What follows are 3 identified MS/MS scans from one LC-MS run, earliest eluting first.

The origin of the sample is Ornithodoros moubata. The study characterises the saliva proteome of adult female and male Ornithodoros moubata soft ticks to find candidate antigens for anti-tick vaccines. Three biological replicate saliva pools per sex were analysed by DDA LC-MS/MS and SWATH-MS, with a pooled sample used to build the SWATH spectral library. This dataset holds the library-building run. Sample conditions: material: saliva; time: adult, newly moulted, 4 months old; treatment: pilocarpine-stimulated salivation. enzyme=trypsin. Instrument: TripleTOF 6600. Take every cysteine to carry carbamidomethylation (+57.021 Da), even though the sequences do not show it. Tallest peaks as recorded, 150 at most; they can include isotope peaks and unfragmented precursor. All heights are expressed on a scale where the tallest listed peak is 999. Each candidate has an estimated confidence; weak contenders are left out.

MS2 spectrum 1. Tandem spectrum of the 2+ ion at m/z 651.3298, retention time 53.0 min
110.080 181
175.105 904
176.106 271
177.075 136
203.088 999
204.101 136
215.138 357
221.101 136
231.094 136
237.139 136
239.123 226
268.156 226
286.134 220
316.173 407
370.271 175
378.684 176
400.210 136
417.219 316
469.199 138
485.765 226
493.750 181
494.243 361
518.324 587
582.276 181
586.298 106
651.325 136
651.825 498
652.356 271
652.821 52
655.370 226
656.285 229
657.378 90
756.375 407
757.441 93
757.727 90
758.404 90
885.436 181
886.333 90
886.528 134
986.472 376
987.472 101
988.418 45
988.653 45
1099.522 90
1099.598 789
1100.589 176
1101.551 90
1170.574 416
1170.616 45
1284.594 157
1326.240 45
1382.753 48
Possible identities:
1) MALTETHTLER | very high
Chemical formula: C54H92N16O19S
Theoretical neutral mass: 1300.6445 Da
Intensity explained: 36%
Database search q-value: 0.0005
Source protein: Cystatin-2 (A0A1Z5L5T0)
Ion assignments:
y(5) 655.370
y(6) 756.375
y(8) 986.472
y(8)++ 493.750
y(9) 1099.598
y(10) 1170.616
b(2) 203.088
b(3) 316.173
b(4) 417.219
b(8) 885.436
y(3)-NH3 400.210
y(8) 13C 987.472
y(9) 13C 1100.589

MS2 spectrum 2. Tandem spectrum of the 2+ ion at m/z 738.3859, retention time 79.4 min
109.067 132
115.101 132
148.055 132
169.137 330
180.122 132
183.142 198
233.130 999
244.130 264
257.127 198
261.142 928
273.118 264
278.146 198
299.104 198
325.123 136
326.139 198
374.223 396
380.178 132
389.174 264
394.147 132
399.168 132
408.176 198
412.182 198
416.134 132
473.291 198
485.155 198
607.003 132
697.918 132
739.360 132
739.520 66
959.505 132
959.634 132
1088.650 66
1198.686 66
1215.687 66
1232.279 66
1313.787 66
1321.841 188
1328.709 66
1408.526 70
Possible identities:
1) M[+15.9949]LQQSVNWVLNK | high
Chemical formula: C65H106N18O19S
Theoretical neutral mass: 1474.7602 Da
Intensity explained: 42%
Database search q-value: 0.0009
Source protein: TEP1-F (Q8IT76)
Ion assignments:
y(2) 261.142
y(3) 374.223
y(4) 473.291
y(8) 959.505
y(11) 1328.709
b(3) 389.174
y(2)-NH3 244.130
a(2) 233.130

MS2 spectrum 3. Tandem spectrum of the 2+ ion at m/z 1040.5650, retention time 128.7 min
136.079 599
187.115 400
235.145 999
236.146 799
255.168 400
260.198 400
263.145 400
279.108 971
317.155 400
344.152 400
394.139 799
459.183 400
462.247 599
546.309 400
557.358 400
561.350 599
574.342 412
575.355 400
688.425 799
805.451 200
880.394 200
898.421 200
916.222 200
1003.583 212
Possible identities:
1) VYNDLDVPIYSLLLSDIK | high
Chemical formula: C97H154N20O30
Theoretical neutral mass: 2079.1140 Da
Intensity explained: 45%
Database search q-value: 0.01
Source protein: Vitellogenin (A0A1Z5L124)
Ion assignments:
y(2) 260.198
y(4) 462.247
y(5) 575.355
y(6) 688.425
b(2) 263.145
y(10)-NH3++ 574.342
b(8)-H2O 898.421
a(2) 235.145
int. DLD 344.152
Imm-Y 136.079